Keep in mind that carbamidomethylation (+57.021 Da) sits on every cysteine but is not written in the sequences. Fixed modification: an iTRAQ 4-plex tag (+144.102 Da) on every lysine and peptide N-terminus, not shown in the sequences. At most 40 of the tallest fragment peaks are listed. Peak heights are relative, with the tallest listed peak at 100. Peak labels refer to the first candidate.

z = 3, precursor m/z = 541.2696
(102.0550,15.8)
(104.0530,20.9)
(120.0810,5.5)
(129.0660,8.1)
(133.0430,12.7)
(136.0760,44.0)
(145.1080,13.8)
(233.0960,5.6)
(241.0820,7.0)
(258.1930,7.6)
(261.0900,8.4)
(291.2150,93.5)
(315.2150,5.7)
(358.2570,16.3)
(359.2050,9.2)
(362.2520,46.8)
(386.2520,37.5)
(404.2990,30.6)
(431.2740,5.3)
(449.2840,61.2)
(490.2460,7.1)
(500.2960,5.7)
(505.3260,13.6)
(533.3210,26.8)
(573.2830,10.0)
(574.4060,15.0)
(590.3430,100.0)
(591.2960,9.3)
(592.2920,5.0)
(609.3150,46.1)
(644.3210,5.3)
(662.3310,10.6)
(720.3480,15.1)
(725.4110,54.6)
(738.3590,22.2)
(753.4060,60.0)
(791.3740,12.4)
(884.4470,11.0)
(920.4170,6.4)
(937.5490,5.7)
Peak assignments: 291.2150 (y1), 362.2520 (y2), 449.2840 (y3), 609.3150 (y4), 738.3590 (y5), 258.1930 (b1), 315.2150 (b2), 386.2520 (b3), 533.3210 (b4), 590.3430 (b5), 753.4060 (b6), 884.4470 (b7), 431.2740 (y3-H2O), 592.2920 (y4-NH3), 720.3480 (y5-H2O), 358.2570 (a3), 505.3260 (a4), 725.4110 (a6), 129.0660 (int GA), 233.0960 (int ME-CO), 261.0900 (int ME), 102.0550 (imm. E), 104.0530 (imm. M), 120.0810 (imm. F), 133.0430 (imm. C(cam)), 136.0760 (imm. Y), 145.1080 (intact tag)
Rank 1: IGAFGYMECSAK (almost certain, 99%)
Formula: C66[13C]6H112N16[15N]2O20S2; Theoretical neutral mass: 1620.7884 Da; Precursor error: -0.9 ppm; Matched intensity: 85%; Bonds covered: 11 of 11; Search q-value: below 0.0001; Protein match: Transforming protein RhoA (Rhoa, Q9QUI0); Position in protein: 151-162; Species: Mus musculus; Order not shown by the fragments: none

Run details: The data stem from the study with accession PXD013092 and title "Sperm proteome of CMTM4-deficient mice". Biological source: Mus musculus. Conditions of this sample: material: sperm; itraq mix: Cmtm4 knockout and wild type. enzyme=trypsin. Instrument | Q Exactive.